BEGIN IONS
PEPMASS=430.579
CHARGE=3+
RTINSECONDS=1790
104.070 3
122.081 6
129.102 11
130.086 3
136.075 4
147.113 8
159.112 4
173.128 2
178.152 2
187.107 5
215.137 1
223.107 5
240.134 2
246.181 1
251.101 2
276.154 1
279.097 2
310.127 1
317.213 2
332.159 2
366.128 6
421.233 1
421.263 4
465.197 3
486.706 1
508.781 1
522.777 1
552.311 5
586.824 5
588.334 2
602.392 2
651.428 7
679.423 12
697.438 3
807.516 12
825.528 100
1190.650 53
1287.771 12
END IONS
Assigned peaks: 129.102 -> y1-H2O; 130.086 -> y1-NH3; 136.075 -> Imm-Y; 147.113 -> y1; 159.112 -> a2; 187.107 -> b2; 223.107 -> int. SY-CO; 246.181 -> y2; 251.101 -> int. SY; 279.097 -> int. YD; 332.159 -> b3-H2O; 366.128 -> int. SYD; 465.197 -> b4; 522.777 -> b9++; 552.311 -> y9++; 586.824 -> y10-H2O++; 679.423 -> int. PRKPTV; 807.516 -> y7-H2O; 825.528 -> y7; 1190.650 -> y10
Suggested sequence: VSYDPRKPTVK, confident
Modifications: none | Formula: C58H96N16O17 | Calculated mass: 1288.7139 Da | Backbone bonds with an ion: 5 of 10 | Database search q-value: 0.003 | Protein match: Elongin-A (ELOA, Q14241) | Taxon: Homo sapiens | Measured neutral mass: 1288.715 Da | Order not fixed by the main ion series: Y3-D4, P5-T9

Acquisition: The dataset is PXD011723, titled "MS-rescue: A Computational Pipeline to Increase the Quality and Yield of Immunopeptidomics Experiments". Sample: Homo sapiens. Sample details: strain: Jurkat; material: cells; health: T-cell acute lymphoblastic leukemia; treatment: lysis with sodium deoxycholate; dose: 0.25% (w/v); extract: HLA class I immunoprecipitation (W6/32); fraction: pooled odd fractions. The peptides went into the measurement without being digested by a protease. The mass spectrometer used for acquisition was Orbitrap Fusion Lumos.